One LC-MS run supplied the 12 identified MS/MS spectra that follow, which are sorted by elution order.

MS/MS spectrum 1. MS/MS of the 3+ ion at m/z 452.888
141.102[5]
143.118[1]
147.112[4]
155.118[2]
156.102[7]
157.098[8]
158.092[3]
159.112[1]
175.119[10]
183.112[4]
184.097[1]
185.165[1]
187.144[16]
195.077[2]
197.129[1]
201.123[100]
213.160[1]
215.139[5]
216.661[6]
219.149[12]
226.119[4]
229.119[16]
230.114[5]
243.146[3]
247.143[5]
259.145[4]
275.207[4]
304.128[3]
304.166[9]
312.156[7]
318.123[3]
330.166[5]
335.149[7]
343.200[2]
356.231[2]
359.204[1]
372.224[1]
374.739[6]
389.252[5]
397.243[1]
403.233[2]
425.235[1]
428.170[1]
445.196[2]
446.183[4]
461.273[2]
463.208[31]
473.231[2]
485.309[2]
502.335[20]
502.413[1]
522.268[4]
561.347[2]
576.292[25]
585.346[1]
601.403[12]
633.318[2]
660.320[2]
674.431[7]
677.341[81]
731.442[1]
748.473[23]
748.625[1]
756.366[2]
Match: RC(+57.02)GVQSFYSPR, probability 0.90
Theoretical neutral mass: 1355.6405 Da
Ions assigned: 175.119 [y(1) +R] | 359.204 [y(3) +SP] | 522.268 [y(4) +Y] | 756.366 [y(6) +SF] | 473.231 [b(4)] | 158.092 [y(1)-NH3]
Likely co-fragmented peptide: GVFVLNKK, charge 2, m/z 452.78; its peaks: 147.112 [y(1)] | 157.098 [b(2)] | 275.207 [y(2)] | 304.166 [b(3)] | 389.252 [y(3)] | 403.233 [b(4)] | 502.335 [y(4)] | 601.403 [y(5)] | 748.473 [y(6)]

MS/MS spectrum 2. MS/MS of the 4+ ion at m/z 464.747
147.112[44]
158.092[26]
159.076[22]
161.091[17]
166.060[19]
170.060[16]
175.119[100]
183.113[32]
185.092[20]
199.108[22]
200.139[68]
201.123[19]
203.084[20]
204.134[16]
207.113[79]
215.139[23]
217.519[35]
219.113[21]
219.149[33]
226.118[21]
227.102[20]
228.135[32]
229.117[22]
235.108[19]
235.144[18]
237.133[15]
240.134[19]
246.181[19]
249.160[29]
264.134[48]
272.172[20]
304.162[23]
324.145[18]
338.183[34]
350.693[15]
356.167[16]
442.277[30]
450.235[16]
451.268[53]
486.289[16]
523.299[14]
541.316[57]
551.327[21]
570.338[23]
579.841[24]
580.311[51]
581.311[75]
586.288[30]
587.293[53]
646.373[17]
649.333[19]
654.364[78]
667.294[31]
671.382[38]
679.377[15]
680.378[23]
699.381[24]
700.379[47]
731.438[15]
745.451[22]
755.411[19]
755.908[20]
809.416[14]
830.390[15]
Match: ASSTTTPEPIRKPWER, probability 0.90
Theoretical neutral mass: 1854.9588 Da
Ions assigned: 175.119 [y(1) +R] | 304.162 [y(2) +E] | 587.293 [y(4) +PW] | 541.316 [y(8)++] | 654.364 [y(10)++ +PE] | 755.411 [y(12)++ +TT] | 159.076 [b(2) +AS] | 158.092 [y(1)-NH3] | 755.908 [y(12)++ 13C]

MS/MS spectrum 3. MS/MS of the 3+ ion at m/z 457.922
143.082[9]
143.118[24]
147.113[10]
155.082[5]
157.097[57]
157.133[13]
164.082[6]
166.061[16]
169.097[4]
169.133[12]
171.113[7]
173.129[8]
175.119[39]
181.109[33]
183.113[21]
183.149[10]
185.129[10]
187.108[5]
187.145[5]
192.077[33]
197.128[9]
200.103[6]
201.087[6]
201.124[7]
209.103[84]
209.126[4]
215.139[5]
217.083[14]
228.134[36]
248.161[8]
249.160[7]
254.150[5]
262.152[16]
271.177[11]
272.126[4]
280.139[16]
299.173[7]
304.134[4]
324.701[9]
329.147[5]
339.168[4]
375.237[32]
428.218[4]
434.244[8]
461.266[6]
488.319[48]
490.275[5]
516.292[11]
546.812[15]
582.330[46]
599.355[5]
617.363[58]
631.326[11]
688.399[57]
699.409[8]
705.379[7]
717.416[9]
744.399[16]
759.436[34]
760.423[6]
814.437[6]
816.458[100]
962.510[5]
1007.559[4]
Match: AHALTTEGIFRR, probability 0.90
Theoretical neutral mass: 1370.7419 Da
Ions assigned: 175.119 [y(1) +R] | 324.701 [y(5)++] | 546.812 [y(9)++] | 582.330 [y(10)++ +A] | 434.244 [y(11)+++ +H] | 209.103 [b(2) +AH] | 280.139 [b(3) +A] | 461.266 [y(3)-NH3] | 962.510 [y(8)-NH3] | 181.109 [a(2)]
Likely co-fragmented peptide: VGAAEIISR, charge 2, m/z 458.27; its peaks: 157.097 [b(2)] | 228.134 [b(3)] | 262.152 [y(2)] | 299.173 [b(4)] | 375.237 [y(3)] | 488.319 [y(4)] | 617.363 [y(5)] | 688.399 [y(6)] | 759.436 [y(7)] | 816.458 [y(8)]

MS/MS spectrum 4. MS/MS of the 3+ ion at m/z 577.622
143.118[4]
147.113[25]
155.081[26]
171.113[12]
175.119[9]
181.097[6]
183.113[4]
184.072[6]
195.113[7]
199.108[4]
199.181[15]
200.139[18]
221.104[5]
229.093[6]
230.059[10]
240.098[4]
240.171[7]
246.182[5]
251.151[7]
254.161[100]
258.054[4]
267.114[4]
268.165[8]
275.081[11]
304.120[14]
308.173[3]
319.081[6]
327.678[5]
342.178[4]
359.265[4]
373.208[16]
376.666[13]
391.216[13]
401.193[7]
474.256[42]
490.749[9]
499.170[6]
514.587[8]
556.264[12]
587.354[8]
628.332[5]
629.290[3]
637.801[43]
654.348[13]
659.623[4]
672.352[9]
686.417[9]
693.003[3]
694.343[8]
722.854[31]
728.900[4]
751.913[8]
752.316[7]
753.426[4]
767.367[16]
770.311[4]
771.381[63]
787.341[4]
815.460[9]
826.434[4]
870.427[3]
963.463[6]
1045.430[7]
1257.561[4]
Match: C(+57.02)NIRNEEEVNNLVK, probability 0.90
Theoretical neutral mass: 1729.8417 Da
Ions assigned: 147.113 [y(1) +K] | 246.182 [y(2) +V] | 359.265 [y(3) +L] | 587.354 [y(5) +NN] | 686.417 [y(6) +V] | 815.460 [y(7) +E] | 672.352 [y(11)++] | 728.900 [y(12)++ +I] | 275.081 [b(2) +C(+57.02)N] | 787.341 [b(6)] | 1045.430 [b(8) +EE] | 258.054 [b(2)-NH3] | 770.311 [b(6)-NH3]

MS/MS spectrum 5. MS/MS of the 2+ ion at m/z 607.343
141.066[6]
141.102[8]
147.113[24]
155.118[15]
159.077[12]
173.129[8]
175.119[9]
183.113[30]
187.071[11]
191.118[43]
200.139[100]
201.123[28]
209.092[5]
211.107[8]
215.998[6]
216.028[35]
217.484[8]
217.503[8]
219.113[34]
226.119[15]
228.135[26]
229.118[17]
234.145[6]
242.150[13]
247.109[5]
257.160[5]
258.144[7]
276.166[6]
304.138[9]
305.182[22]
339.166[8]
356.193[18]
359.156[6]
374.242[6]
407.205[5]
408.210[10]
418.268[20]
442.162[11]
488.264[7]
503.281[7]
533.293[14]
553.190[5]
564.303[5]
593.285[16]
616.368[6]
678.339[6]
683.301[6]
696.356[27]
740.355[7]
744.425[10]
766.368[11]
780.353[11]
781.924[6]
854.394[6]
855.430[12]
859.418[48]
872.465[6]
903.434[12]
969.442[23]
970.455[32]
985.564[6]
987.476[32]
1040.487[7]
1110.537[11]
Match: EVLQQLEVQK, probability 0.90
Theoretical neutral mass: 1212.6714 Da
Ions assigned: 147.113 [y(1) +K] | 374.242 [y(3) +VQ] | 503.281 [y(4) +E] | 616.368 [y(5) +L] | 744.425 [y(6) +Q] | 985.564 [y(8) +LQ] | 229.118 [b(2) +EV] | 257.160 [y(2)-H2O] | 258.144 [y(2)-NH3] | 211.107 [b(2)-H2O] | 201.123 [a(2)]
Likely co-fragmented peptide: DKDNFWMTR, charge 2, m/z 606.78; its peaks: 175.119 [y(1)] | 276.166 [y(2)] | 359.156 [b(3)] | 407.205 [y(3)] | 593.285 [y(4)] | 740.355 [y(5)] | 854.394 [y(6)]

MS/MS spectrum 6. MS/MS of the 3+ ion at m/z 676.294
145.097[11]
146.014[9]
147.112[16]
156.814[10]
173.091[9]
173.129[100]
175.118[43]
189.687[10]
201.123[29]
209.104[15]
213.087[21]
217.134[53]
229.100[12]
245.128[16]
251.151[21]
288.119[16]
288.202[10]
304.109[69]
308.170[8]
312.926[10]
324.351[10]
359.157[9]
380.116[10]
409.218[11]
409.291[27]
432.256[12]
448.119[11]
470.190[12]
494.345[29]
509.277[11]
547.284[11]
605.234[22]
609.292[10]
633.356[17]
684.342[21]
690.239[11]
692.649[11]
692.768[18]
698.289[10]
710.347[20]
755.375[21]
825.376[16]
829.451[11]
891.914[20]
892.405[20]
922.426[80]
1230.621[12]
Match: TVDDGC(+57.02)LENTPDTAEFSR, probability 0.90
Theoretical neutral mass: 2025.8586 Da
Ions assigned: 175.118 [y(1) +R] | 409.218 [y(3) +FS] | 609.292 [y(5) +AE] | 710.347 [y(6) +T] | 825.376 [y(7) +D] | 922.426 [y(8) +P] | 201.123 [b(2) +TV] | 245.128 [y(2)-NH3] | 470.190 [b(5)-H2O] | 173.129 [a(2)] | 288.119 [int. DTA]

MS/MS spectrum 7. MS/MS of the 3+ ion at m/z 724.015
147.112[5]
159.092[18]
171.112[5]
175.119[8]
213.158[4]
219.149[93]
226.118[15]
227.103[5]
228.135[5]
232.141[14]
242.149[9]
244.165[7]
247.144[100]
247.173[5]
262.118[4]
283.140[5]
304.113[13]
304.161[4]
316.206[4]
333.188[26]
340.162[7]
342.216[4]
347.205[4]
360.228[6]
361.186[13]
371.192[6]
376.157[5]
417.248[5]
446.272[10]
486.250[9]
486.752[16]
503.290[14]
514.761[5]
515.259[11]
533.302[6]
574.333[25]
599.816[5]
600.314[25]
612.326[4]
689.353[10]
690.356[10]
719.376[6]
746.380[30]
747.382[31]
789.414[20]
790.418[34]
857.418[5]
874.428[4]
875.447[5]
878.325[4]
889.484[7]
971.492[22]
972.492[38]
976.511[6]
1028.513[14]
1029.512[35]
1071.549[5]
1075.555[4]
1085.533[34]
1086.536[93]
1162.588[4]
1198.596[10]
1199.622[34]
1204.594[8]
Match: QEQAHDDAIWSVAWGSNKK, probability 0.90
Theoretical neutral mass: 2169.0239 Da
Ions assigned: 147.112 [y(1) +K] | 533.302 [y(5)] | 719.376 [y(6) +W] | 790.418 [y(7) +A] | 889.484 [y(8) +V] | 976.511 [y(9) +S] | 1162.588 [y(10) +W] | 857.418 [y(15)++] | 878.325 [b(8)-NH3] | 159.092 [W immonium]

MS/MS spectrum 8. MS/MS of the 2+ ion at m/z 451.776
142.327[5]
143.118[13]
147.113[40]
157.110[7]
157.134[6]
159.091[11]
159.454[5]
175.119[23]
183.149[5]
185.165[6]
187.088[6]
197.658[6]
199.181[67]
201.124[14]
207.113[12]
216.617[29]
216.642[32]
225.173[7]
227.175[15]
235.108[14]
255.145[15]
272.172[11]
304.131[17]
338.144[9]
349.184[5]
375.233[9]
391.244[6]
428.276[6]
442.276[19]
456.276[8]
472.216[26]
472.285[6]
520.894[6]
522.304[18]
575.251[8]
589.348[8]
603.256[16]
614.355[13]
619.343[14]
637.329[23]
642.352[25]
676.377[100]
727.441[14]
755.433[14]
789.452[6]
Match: IISFAVPR, probability 0.99
Theoretical neutral mass: 901.5385 Da
Ions assigned: 175.119 [y(1) +R] | 272.172 [y(2) +P] | 442.276 [y(4) +AV] | 589.348 [y(5) +F] | 676.377 [y(6) +S] | 227.175 [b(2) +II] | 157.110 [y(1)-H2O] | 255.145 [y(2)-NH3] | 199.181 [a(2)]

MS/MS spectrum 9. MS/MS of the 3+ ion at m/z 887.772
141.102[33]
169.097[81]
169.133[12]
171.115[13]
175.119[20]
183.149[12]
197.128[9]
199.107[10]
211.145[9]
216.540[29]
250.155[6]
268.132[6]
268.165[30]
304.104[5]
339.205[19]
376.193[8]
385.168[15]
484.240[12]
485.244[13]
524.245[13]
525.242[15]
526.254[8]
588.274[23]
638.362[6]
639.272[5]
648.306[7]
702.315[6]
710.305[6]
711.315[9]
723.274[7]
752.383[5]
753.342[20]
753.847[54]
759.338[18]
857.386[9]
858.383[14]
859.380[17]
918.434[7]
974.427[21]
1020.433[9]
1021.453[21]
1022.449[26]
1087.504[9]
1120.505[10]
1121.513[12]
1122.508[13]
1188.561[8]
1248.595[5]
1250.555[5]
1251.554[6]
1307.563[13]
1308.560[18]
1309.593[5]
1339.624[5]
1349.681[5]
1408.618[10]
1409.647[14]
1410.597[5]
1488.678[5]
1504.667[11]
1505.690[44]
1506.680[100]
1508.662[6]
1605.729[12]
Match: STPIQWLPGHDLQTLSQGNPDNSR, probability 0.90
Theoretical neutral mass: 2660.2943 Da
Ions assigned: 175.119 [y(1) +R] | 376.193 [y(3) +NS] | 588.274 [y(5) +PD] | 702.315 [y(6) +N] | 759.338 [y(7) +G] | 974.427 [y(9) +SQ] | 1087.504 [y(10) +L] | 1188.561 [y(11) +T] | 918.434 [y(17)++] | 268.132 [b(3)-H2O]

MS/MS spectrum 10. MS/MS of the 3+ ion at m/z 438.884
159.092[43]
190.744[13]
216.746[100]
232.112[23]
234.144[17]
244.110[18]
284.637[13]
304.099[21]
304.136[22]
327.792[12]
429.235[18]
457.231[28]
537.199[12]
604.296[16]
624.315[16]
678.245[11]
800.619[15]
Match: RGGWFSGFWSK, probability 0.90
Theoretical neutral mass: 1313.6305 Da
Ions assigned: 234.144 [y(2) +SK] | 624.315 [y(5) +GFW] | 457.231 [b(4)] | 604.296 [b(5) +F] | 429.235 [a(4)] | 159.092 [W immonium]

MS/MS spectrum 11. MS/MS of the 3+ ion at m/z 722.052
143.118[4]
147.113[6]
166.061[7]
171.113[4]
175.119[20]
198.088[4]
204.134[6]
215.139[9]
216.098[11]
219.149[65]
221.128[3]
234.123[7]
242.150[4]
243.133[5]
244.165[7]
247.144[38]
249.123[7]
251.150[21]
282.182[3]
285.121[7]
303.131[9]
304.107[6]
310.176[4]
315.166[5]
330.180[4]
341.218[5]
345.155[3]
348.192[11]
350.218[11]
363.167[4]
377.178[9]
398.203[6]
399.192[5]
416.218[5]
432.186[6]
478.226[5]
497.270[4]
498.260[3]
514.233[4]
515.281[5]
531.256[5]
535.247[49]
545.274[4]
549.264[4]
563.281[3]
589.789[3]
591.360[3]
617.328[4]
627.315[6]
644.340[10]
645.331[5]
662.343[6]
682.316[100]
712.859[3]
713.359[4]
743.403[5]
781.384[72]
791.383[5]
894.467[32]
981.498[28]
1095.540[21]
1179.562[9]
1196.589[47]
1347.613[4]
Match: IHVLQILGQSFHLTEEDGK, probability 0.90
Theoretical neutral mass: 2163.1324 Da
Ions assigned: 147.113 [y(1) +K] | 204.134 [y(2) +G] | 791.383 [y(7)] | 1347.613 [y(12)] | 251.150 [b(2) +IH] | 350.218 [b(3) +V] | 591.360 [b(5) +LQ]
Likely co-fragmented peptide: VFTNSLVFGTSDR, charge 2, m/z 721.87; its peaks: 175.119 [y(1)] | 247.144 [b(2)] | 348.192 [b(3)] | 377.178 [y(3)] | 478.226 [y(4)] | 535.247 [y(5)] | 549.264 [b(5)] | 682.316 [y(6)] | 781.384 [y(7)] | 894.467 [y(8)] | 981.498 [y(9)] | 1095.540 [y(10)] | 1196.589 [y(11)]

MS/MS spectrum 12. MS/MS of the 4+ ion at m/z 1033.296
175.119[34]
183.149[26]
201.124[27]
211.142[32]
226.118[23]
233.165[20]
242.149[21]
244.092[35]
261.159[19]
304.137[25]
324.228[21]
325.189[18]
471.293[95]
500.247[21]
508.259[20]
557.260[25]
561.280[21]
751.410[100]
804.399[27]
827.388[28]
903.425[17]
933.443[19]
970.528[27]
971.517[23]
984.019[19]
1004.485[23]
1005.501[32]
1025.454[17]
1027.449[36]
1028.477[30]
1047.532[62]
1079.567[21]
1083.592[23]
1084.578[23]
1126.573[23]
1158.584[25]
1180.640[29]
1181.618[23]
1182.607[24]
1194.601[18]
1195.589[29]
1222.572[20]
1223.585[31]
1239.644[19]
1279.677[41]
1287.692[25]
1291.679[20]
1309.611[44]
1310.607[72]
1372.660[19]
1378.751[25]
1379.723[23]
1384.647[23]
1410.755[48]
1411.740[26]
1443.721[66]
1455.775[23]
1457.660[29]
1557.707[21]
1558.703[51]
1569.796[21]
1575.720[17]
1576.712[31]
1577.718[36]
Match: IFVMATHGLLSSDAPLLIEESAIDEVVVTNTIPHEIQK, probability 0.90
Theoretical neutral mass: 4129.1657 Da
Ions assigned: 751.410 [y(6)] | 1079.567 [y(9) +NTI] | 1180.640 [y(10) +T] | 1279.677 [y(11) +V] | 1378.751 [y(12) +V] | 1182.607 [y(21)++] | 1379.723 [y(25)++] | 261.159 [b(2) +IF] | 970.528 [b(9)] | 1083.592 [b(10) +L] | 1372.660 [b(13) +SSD] | 1443.721 [b(14) +A] | 1239.644 [b(12)-H2O] | 233.165 [a(2)]

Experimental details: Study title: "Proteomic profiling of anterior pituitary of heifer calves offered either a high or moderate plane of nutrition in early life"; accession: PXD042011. The analysed material came from Bos taurus. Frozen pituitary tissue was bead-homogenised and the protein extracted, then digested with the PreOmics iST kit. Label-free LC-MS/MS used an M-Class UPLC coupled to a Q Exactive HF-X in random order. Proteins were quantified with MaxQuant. The sample: material: anterior pituitary; time: 21 weeks of age. The peptides result from digestion with trypsin. Fragmentation was carried out by HCD.